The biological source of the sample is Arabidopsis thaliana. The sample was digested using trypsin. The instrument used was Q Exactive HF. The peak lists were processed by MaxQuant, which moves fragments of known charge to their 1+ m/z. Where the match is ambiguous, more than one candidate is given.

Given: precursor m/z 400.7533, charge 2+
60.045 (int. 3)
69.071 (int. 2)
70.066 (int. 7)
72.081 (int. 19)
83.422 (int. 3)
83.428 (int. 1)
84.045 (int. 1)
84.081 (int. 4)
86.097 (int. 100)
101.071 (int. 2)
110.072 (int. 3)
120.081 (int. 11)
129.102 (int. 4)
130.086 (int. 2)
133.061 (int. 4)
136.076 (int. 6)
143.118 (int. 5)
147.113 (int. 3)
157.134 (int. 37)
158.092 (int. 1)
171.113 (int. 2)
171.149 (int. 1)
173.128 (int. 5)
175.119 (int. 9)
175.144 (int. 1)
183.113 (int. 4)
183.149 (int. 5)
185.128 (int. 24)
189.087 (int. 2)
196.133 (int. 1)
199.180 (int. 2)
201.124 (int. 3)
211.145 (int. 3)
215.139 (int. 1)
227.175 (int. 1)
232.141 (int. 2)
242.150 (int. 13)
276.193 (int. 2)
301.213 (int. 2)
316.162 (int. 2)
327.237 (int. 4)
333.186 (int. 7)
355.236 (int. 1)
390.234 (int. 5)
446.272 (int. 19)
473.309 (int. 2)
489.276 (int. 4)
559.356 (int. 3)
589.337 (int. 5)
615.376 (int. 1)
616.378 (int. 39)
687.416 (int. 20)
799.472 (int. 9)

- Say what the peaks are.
  * 86.097 = immonium L/I
* 143.118 = IG-CO internal
* 157.134 = a2
* 158.092 = y1-NH3
* 171.113 = IG internal
* 175.119 = y1
* 185.128 = b2
* 199.180 = LI-CO internal
* 215.139 = IT internal
* 227.175 = LI internal
* 232.141 = y2
* 242.150 = b3
* 316.162 = y3-NH3
* 327.237 = a4
* 333.186 = y3
* 355.236 = b4
* 446.272 = y4
* 559.356 = y5
* 616.378 = y6

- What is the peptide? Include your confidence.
  AIGLITGR
Estimated probability: 98%
Lower-ranked matches: n/a

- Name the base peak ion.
  m/z 86.097, ion immonium L/I, the immonium ion of leucine or isoleucine.

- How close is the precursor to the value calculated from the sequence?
  Calculation gives m/z 400.7531, hence an error of +0.6 ppm.

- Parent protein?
  Urb2/Npa2 family protein (At4g30150, F4JPJ1), residues 207 to 214; number of other genes with the same peptide: 3.